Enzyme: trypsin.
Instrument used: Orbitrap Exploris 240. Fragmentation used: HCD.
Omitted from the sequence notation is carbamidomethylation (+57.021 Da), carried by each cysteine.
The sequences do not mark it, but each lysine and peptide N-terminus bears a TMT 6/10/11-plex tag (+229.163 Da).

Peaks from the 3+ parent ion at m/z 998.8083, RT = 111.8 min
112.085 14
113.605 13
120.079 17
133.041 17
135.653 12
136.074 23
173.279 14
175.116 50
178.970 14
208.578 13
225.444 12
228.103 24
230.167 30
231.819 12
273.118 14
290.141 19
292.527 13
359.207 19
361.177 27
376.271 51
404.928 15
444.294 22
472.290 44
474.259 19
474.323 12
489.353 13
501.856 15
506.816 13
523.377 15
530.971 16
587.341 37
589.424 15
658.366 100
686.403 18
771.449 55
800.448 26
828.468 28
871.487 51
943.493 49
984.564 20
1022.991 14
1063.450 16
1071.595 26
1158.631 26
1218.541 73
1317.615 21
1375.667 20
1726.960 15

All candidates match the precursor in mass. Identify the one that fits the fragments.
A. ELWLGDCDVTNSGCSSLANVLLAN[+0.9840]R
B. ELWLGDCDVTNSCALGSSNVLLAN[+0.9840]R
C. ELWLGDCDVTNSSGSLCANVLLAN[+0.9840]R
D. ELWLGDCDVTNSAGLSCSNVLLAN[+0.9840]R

Best fit: A

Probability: 99%
What each peak is: 658.37 (b(3)+) | 1218.54 (b(8)+) | 771.45 (b(4)+) | 871.49 (y(8)+) | 175.12 (y(1)+) | 943.49 (b(6)+) | 472.29 (b(2)+) | 587.34 (y(5)+) | 230.17 (whole tag) | 828.47 (b(5)+) | 361.18 (y(3)+) | 1071.60 (y(10)+) | 800.45 (y(7)+) | 1158.63 (y(11)+) | 444.29 (a(2)+) | 1317.62 (b(9)+) | 984.56 (y(9)+) | 1375.67 (y(13)+) | 359.21 (b(1)+) | 474.26 (y(4)+) | 290.14 (y(2)+) | 686.40 (y(6)+) | 133.04 (imm. C(cam)) | 273.12 (y(2)-NH3+) | 112.09 (imm. R-NH3)